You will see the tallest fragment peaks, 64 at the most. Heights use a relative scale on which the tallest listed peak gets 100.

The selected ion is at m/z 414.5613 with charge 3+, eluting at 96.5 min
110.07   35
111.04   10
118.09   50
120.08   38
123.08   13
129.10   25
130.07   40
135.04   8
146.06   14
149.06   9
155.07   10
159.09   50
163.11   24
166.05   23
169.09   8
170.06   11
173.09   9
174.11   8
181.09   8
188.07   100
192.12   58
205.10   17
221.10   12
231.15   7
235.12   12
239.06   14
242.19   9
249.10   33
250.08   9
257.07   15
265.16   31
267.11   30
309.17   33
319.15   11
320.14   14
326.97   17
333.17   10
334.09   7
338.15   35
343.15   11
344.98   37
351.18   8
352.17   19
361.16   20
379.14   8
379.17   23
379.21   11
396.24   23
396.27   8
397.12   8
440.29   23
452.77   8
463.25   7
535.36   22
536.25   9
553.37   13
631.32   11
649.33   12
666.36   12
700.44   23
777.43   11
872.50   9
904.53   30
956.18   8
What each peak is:
205.10 → y1 +W
352.17 → y2 +F
904.53 → y7
452.77 → y7(2+)
338.15 → b3 +AEH
536.25 → b5 +PT
649.33 → b6 +I
777.43 → b7 +K
320.14 → b3-H2O
631.32 → b6-H2O
872.50 → b8-H2O
173.09 → a2
440.29 → internal PTIK
553.37 → internal PTIKI
700.44 → internal PTIKIF
110.07 → imm. H
120.08 → imm. F
159.09 → imm. W
Putative peptide: AEHPTIKIFW
Confidence: high, 99%
Not ruled out: nothing close
Molecular formula: C61H88N14O14
Species: Homo sapiens
Precursor neutral mass: 1240.662 Da

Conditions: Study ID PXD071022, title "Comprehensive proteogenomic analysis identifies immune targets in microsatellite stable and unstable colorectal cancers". Source species: Homo sapiens. Conditions of this sample: material: primary tumor tissue (colon); clinical group: colorectal adenocarcinoma; extract: HLA class I peptides (W6/32 immunoprecipitation). Protease: none. The experiment used Orbitrap Ascend as its mass spectrometer.